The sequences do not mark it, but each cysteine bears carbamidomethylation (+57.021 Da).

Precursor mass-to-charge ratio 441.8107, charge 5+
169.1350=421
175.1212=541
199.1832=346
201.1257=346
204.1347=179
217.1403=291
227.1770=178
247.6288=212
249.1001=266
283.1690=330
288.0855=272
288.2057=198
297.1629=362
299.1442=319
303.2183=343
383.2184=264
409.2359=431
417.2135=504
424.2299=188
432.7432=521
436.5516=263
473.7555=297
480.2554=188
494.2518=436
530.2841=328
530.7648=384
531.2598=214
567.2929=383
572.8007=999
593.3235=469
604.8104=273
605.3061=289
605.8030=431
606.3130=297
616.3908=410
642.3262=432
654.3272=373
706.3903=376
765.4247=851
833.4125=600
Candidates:
#1 DGDIGNYYYGQGHPMKPHR (confidence 90%)
Formula: C97H137N29O29S; Cleavages seen: 7 of 18; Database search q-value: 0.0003; Protein match: Histone deacetylase 2 (HDAC2, Q92769); Location: 17-35; Taxon: Homo sapiens; Measured neutral mass: 2204.017 Da
Peak assignments: {"y1": 175.1212, "b3": 288.0855, "y6²⁺": 383.2184, "y3": 409.2359, "y11³⁺": 436.5516, "y8²⁺": 480.2554, "y10²⁺": 572.8007, "y11²⁺": 654.3272, "y6": 765.4247}

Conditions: The material is from Homo sapiens. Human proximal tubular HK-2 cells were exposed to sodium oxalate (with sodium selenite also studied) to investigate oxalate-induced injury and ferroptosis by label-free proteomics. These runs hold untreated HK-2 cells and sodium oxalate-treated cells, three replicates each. Recorded for this sample: strain: HK-2; material: cells. The digest was prepared with trypsin. Instrument used: Q Exactive. Fragmentation used: HCD.